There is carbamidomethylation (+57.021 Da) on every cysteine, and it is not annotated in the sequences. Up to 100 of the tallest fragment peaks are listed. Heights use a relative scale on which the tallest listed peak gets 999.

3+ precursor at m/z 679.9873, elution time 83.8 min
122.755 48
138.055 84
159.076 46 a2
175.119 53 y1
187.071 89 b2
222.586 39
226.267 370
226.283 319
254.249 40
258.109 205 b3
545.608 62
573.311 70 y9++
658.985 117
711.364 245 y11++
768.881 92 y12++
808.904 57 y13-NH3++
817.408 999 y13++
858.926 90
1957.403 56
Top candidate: ADAM[Oxidation]PDFEWTGPLRPYR
Est. probability: 90%
Alternatives: -
Modifications: oxidation on M4; Molecular formula: C92H132N24O27S; Calculated mass: 2036.9414 Da; Error: -0.7 ppm; Intensity explained: 60%; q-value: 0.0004; Precursor neutral mass: 2036.940 Da

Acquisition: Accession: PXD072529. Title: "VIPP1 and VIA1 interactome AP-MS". The study covers Synechocystis sp. PCC 6803 and Chlamydomonas reinhardtii. Experimental condition: extract: co-immunoprecipitation eluate, in-gel trypsin digest. The proteins had been digested by trypsin. The technique used to fragment the peptides was HCD.